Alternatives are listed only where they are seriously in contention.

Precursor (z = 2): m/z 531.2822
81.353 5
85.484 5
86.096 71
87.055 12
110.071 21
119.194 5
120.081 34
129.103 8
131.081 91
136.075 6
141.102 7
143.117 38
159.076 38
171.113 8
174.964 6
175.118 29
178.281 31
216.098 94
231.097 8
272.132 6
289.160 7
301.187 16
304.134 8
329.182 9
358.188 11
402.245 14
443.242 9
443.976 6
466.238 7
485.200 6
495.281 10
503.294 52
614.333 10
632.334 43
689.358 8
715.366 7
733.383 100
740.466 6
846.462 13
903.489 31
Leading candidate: SAGLTETLNR (99%)
Mods: none
Chemical formula: C43H76N14O17
Calculated monoisotopic mass: 1060.5513 Da
Precursor error: -1.4 ppm
Intensity explained: 79%
Backbone bonds with an ion: 8 of 9
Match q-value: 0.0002
Precursor neutral mass: 1060.550 Da
Matched peaks: 86.096 imm L/I | 87.055 imm N | 131.081 a2 | 143.117 int. GL-CO | 159.076 b2 | 171.113 int. GL | 175.118 y1 | 216.098 b3 | 231.097 int. TE | 272.132 y2-NH3 | 289.160 y2 | 301.187 a4 | 329.182 b4 | 358.188 y6-H2O++ | 402.245 y3 | 443.242 y8-H2O++ | 503.294 y4 | 632.334 y5 | 715.366 y6-H2O | 733.383 y6 | 846.462 y7 | 903.489 y8

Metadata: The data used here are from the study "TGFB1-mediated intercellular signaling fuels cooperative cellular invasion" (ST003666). The sample was prepared from Homo sapiens. Recorded for this sample: material: conditioned medium; strain: follower subpopulation. Digestion: trypsin. Spectra were recorded on Thermo Orbitrap Fusion Lumos Tribrid using HCD fragmentation.